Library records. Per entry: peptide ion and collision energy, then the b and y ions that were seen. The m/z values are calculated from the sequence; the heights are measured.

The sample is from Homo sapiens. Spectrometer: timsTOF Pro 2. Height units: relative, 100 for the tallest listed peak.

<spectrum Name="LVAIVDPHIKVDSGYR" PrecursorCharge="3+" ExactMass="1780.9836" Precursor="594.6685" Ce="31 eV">
<mz>213.160 284.197 395.204 482.236 537.788 586.315 597.263 611.376 643.828 693.362 696.331 749.904 785.423 824.426 834.957 937.510 1074.569 1171.622 1385.717</mz>
<abundance>32 16 5 55 15 100 13 12 37 24 14 7 25 38 24 14 18 24 23</abundance>
<annotation>"b2" "b3" "y3" "y4" "y9^2" "y10^2" "y5" "b6" "y11^2" "y12^2" "y6" "y13^2" "y14^2" "y7" "y15^2" "y8" "y9" "y10" "y12"</annotation>
</spectrum>

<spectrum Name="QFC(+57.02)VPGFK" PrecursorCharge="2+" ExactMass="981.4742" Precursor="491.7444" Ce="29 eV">
<mz>276.134 351.203 448.255 547.324 707.354</mz>
<abundance>49 42 100 68 43</abundance>
<annotation>"b2" "y3" "y4" "y5" "y6"</annotation>
</spectrum>

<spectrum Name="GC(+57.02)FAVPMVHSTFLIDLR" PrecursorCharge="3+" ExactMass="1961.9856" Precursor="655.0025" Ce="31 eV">
<mz>365.128 436.165 516.314 551.306 600.840 714.887</mz>
<abundance>11 50 13 100 14 27</abundance>
<annotation>"b3" "b4" "y4" "y9^2" "y10^2" "y12^2"</annotation>
</spectrum>

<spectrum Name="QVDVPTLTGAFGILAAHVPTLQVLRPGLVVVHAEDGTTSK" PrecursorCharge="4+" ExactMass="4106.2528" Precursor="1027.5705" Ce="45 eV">
<mz>228.134 234.145 343.161 442.230 493.262 539.282 608.289 640.330 755.399 808.368 945.427 1044.496 1159.147 1208.682 1277.211 1348.268 1404.790 1433.321 1461.332 1482.855 1489.843 1509.791</mz>
<abundance>46 20 28 100 8 65 27 24 16 9 31 8 35 8 46 20 8 19 8 20 39 9</abundance>
<annotation>"b2" "y2" "b3" "b4" "y5" "b5" "y6" "b6" "y15^2" "y8" "y9" "y10" "y22^2" "y23^2" "y24^2" "b26^2" "y27^2" "b28^2" "y28^2" "b29^2" "y29^2" "y15"</annotation>
</spectrum>